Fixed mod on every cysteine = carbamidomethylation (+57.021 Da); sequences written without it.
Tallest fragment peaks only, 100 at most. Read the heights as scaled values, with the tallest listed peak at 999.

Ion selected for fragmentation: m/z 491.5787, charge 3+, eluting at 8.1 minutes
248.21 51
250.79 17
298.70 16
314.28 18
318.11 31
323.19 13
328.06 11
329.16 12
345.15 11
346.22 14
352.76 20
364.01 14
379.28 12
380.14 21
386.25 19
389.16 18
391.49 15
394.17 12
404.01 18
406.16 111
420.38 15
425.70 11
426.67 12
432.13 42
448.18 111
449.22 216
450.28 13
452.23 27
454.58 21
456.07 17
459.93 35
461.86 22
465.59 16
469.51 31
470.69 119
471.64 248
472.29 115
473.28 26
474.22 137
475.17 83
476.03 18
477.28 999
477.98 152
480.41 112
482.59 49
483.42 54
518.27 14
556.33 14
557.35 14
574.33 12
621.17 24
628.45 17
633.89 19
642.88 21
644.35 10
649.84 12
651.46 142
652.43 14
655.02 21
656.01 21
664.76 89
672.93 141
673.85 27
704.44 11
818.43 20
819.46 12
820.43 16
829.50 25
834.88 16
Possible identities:
#1 [+43.0058]-KFKAHDENNQAK: 15%
#2 K[+43.0058]FKAHDENNQAK: 15%
#3 KFK[+43.0058]AHDENNQAK: 10%
#4 none of these: 60%
Annotation under the best match: y_8++ = 477.98 | y_11++ = 651.46

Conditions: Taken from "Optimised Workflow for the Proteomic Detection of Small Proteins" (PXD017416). Source organism: Bacillus subtilis subsp. subtilis str. 168. Experimental condition: strain: 168 trp+; material: cells; extract: Lys-C digest; method: LTQ Orbitrap Elite, CID. Fragmented using CID. Fragments were measured at unit resolution, so match them within 0.5 m/z.